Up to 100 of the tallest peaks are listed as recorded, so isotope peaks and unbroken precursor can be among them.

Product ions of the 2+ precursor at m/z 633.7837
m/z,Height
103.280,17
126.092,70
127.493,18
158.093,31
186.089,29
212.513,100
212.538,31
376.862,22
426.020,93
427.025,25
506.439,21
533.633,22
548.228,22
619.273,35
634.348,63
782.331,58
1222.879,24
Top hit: NAEK(+42.01)YAEEDR [0.90]
Mods: acetylation on K4; Error: +0.3 ppm; Bonds covered: 4 of 9; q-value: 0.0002; Taxon: Mus musculus; Order taken from the database: N1-A2, E3-K4, E7-R10
Peaks accounted for:
- 126.092: imm(K(ac)-NH3)
- 782.331: y6
- 619.273: y5
- 158.093: a2
- 186.089: b2
- 548.228: y4

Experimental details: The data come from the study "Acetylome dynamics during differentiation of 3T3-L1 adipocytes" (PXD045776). The analysed material came from Mus musculus. Recorded for this sample: strain: 3T3-L1; material: differentiating adipocyte cells; extract: acetyl-lysine peptide immunoaffinity enrichment. Digestion of the proteins employed trypsin. The spectra were recorded on Q Exactive HF.